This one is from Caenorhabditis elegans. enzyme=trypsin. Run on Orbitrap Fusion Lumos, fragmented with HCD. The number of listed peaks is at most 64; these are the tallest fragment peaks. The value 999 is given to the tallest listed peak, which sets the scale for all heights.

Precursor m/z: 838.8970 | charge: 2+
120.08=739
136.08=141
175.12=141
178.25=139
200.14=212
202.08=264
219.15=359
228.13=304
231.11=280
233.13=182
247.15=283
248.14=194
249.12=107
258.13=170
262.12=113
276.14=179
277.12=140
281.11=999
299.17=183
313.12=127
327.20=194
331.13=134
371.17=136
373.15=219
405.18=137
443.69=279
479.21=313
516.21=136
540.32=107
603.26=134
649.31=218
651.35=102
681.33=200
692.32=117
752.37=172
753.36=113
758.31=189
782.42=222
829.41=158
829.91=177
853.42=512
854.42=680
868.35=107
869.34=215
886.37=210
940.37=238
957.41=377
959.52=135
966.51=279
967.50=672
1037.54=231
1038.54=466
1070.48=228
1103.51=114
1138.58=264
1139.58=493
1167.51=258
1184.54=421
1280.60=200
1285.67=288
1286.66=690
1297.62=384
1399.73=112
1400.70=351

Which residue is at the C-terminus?
Residue: aspartate (D).

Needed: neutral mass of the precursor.
1675.779 Da, i.e. (m/z − 1.00728) × 2.

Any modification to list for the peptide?
No, none.

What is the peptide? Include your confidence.
NSEGQNQQALNLVFD
Certainty: almost certain, 99%

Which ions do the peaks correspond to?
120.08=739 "imm(F)"
136.08=141 "unknown"
175.12=141 "unknown"
178.25=139 "unknown"
200.14=212 "unknown"
202.08=264 "b2"
219.15=359 "unknown"
228.13=304 "unknown"
231.11=280 "unknown"
233.13=182 "unknown"
247.15=283 "unknown"
248.14=194 "unknown"
249.12=107 "unknown"
258.13=170 "unknown"
262.12=113 "unknown"
276.14=179 "unknown"
277.12=140 "unknown"
281.11=999 "y2"
299.17=183 "int ALN"
313.12=127 "b3-H2O"
327.20=194 "int NLV"
331.13=134 "b3"
371.17=136 "unknown"
373.15=219 "unknown"
405.18=137 "unknown"
443.69=279 "unknown"
479.21=313 "unknown"
516.21=136 "b5"
540.32=107 "unknown"
603.26=134 "unknown"
649.31=218 "unknown"
651.35=102 "unknown"
681.33=200 "unknown"
692.32=117 "unknown"
752.37=172 "unknown"
753.36=113 "unknown"
758.31=189 "b7"
782.42=222 "unknown"
829.41=158 "unknown"
829.91=177 "precursor-H2O++"
853.42=512 "unknown"
854.42=680 "unknown"
868.35=107 "b8-H2O"
869.34=215 "b8-NH3"
886.37=210 "b8"
940.37=238 "b9-NH3"
957.41=377 "b9"
959.52=135 "unknown"
966.51=279 "unknown"
967.50=672 "unknown"
1037.54=231 "unknown"
1038.54=466 "unknown"
1070.48=228 "b10"
1103.51=114 "unknown"
1138.58=264 "unknown"
1139.58=493 "unknown"
1167.51=258 "b11-NH3"
1184.54=421 "b11"
1280.60=200 "b12-NH3"
1285.67=288 "unknown"
1286.66=690 "unknown"
1297.62=384 "b12"
1399.73=112 "unknown"
1400.70=351 "unknown"
Probable second peptide in the scan: QFNFTAITAGSSAFGR (2+, m/z 837.91): y1 175.12, b2 276.14, y7 681.33, y8 752.37, y9 853.42, y10 966.51, y11 1037.54, y13 1285.67